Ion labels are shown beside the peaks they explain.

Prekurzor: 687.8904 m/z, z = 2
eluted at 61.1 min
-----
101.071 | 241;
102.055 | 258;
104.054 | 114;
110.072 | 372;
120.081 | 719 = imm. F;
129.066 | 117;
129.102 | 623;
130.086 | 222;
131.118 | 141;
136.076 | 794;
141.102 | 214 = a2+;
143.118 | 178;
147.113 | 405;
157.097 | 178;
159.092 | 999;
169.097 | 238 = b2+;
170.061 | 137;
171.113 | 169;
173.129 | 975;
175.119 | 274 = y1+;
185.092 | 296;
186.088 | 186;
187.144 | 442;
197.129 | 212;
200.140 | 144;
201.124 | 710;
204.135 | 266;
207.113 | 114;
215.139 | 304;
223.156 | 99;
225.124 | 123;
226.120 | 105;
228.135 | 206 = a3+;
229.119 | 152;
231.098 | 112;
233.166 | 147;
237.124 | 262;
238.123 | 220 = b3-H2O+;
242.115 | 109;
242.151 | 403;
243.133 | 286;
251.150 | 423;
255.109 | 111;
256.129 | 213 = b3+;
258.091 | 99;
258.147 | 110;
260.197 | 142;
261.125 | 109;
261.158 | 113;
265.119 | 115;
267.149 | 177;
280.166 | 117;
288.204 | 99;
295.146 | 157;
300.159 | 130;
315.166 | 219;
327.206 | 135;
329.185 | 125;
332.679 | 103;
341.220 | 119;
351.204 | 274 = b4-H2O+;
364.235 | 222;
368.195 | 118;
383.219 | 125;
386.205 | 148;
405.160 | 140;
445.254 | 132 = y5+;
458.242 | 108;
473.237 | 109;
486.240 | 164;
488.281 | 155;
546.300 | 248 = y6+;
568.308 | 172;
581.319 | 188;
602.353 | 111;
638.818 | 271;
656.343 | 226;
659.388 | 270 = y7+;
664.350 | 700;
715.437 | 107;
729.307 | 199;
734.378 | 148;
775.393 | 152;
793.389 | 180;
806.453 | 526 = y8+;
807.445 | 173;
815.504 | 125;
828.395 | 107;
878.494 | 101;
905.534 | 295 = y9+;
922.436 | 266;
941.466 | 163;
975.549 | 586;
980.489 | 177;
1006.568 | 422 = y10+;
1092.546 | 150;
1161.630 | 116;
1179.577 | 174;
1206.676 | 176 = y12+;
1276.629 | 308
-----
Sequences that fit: {"APSLTVFLTGAAAR": 0.99}
Calculated monoisotopic mass: 1373.7667 Da; Precursor mass error: -0.3 ppm; Matched intensity: 19%; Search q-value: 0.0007; Protein: DNA-directed RNA polymerase subunit (PSYICH_LOCUS11660, A0A9P0D1H2); Species: Psylliodes chrysocephalus; Observed mass: 1373.766 Da
Apparently also in the isolation window: SLNASIQAPSGLEEPC(cam)FLK [z=3] - y1+ 147.113, b2+ 201.124, y2+ 260.197, b3+ 315.166, b4+ 386.205, b5+ 473.237, y5+ 664.350, y6+ 793.389, y7+ 922.436, y9+ 1092.546, y10+ 1179.577, y11+ 1276.629

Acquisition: Taxon: Psylliodes chrysocephalus. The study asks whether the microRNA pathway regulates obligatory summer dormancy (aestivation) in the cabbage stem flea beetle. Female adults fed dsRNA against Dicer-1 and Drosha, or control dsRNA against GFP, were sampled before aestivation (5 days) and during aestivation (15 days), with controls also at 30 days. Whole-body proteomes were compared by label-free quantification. The sample: material: whole body, adult females (pool of 4). Digestion enzyme: trypsin. Instrument = Q Exactive; fragmentation = HCD.